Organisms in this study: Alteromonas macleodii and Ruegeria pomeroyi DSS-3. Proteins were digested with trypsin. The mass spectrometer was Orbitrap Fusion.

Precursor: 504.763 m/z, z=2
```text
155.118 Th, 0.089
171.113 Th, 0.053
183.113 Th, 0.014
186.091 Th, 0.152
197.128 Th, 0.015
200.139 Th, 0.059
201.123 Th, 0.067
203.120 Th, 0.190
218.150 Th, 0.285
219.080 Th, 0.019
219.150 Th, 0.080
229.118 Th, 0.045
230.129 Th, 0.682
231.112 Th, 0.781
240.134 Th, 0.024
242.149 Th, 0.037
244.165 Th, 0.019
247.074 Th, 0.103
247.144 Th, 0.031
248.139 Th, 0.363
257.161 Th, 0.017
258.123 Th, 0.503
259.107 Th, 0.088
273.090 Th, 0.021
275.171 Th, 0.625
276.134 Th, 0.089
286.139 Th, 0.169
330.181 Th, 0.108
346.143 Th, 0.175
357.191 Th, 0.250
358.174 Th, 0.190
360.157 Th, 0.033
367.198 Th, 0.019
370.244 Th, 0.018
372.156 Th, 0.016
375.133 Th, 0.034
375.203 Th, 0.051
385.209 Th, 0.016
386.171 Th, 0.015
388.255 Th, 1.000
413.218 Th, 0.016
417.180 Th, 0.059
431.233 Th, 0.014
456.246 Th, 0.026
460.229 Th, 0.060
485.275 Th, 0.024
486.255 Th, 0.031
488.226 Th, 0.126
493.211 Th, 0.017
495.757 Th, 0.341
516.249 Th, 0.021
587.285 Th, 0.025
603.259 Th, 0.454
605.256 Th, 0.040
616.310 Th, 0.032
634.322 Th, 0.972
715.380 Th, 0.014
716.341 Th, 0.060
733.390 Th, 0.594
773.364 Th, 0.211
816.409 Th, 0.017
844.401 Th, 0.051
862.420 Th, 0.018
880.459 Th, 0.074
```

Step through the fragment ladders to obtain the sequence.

Given a precursor m/z of 504.763 and a charge of 2+, the neutral mass equals 1007.511 Da.

From the C-terminus, the y series, with water plus one proton (19.018) as its origin:
y2 218.150: +199.132 = possibly A + K (order not shown)
y3 275.171: +57.021 = G
y4 388.255: +113.084 = L/I
y6 634.322: +246.067 = possibly D + M (order not shown)
y7 733.390: +99.068 = V
y8 880.459: +147.069 = F
Going from the last y ion to the whole peptide (MH+): 128.06 = Q

The b series is read from the N-terminus and starts from a proton (1.007):
b2 276.134: +275.127 = possibly F + Q, or K + M(+15.99) (order not shown)
b3 375.203: +99.069 = V
b? 862.420: +487.217 = an unassigned stretch
From the end of the b ladder to the whole peptide (MH+, less water): 128.09 = K

The complement of y 218.150 lies 71.04 from b 862.420: A

The steps fix QFV[246.067]LGAK, where a mass stands for residues that they leave open. Mass does not tell L from I, so L stands for either.

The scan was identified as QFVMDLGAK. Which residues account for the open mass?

246.067 Da is MD, whose residues add up to 246.067.
Calculated mass 1007.511 Da; observed 1007.511 Da.

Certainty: confident
Annotation: 171.113 internal LG | 200.139 y_2-H2O | 201.123 y_2-NH3 | 218.150 y_2 | 219.080 internal MD-CO | 219.150 internal FV-CO | 229.118 internal DL | 242.149 internal LGA | 247.074 internal MD | 247.144 internal FV | 248.139 a_2 | 257.161 y_3-H2O | 258.123 b_2-H2O | 259.107 b_2-NH3 | 275.171 y_3 | 276.134 b_2 | 286.139 internal DLG | 346.143 internal VMD | 357.191 b_3-H2O | 358.174 b_3-NH3 | 360.157 internal MDL | 367.198 y_7 2+ | 370.244 y_4-H2O | 375.203 b_3 | 388.255 y_4 | 417.180 internal MDLG | 485.275 y_5-H2O | 486.255 y_5-NH3 | 493.211 internal FVMD | 495.757 p-H2O 2+ | 603.259 b_5-H2O | 616.310 y_6-H2O | 634.322 y_6 | 715.380 y_7-H2O | 716.341 b_6-H2O | 733.390 y_7 | 773.364 b_7-H2O | 844.401 b_8-H2O | 862.420 b_8 | 880.459 y_8